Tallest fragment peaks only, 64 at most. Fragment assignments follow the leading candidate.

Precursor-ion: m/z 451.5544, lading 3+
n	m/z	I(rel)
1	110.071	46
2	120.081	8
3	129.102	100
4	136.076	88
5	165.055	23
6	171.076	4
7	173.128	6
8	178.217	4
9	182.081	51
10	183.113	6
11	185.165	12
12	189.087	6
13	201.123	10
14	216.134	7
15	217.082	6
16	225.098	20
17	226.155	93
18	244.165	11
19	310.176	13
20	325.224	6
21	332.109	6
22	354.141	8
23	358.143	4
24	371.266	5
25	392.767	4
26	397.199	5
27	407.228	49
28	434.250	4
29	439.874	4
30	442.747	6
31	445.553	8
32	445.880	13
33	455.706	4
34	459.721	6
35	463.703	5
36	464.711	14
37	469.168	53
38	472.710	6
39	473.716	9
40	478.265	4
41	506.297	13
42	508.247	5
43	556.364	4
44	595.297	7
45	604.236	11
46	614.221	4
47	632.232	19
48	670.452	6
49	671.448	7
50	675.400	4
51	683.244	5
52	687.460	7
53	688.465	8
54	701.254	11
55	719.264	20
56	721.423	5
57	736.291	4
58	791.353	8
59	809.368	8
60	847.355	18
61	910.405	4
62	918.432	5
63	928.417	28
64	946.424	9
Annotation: {"imm(H)": 110.071, "imm(Y)": 136.076, "y1": 182.081, "int(SE-CO)": 189.087, "int(SK)": 216.134, "int(SE)": 217.082, "b2": 225.098, "int(PK)": 226.155, "y2": 310.176, "int(KVP)": 325.224, "int(SED)": 332.109, "b3": 354.141, "y3": 407.228, "y7^2": 442.747, "parent-H2O^3": 445.553, "parent-NH3^3": 445.880, "b8-H2O^2": 464.711, "b4": 469.168, "b8^2": 473.716, "int(YSKV)": 478.265, "y4": 506.297, "a5": 604.236, "b5-H2O": 614.221, "b5": 632.232, "b6-H2O": 701.254, "b6": 719.264, "y6": 721.423, "b7": 847.355, "a8": 918.432, "b8-H2O": 928.417, "b8": 946.424}
Likeliest peptide: HSEDYSKVPKY, near certain, 99%
Elemental formula: C61H89N15O20 | Theoretical neutral mass: 1351.6408 Da | Intensity explained: 68% | Bond coverage: 9 of 10 | Neutral mass: 1351.641 Da

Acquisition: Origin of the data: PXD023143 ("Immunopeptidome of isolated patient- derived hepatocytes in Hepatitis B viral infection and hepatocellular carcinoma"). Species: Homo sapiens. Conditions of this sample: extract: HLA-I bound peptides (immunoprecipitation). The peptides were measured without protease digestion. Mass spectrometer: Orbitrap Fusion Lumos. Fragmentation method: HCD.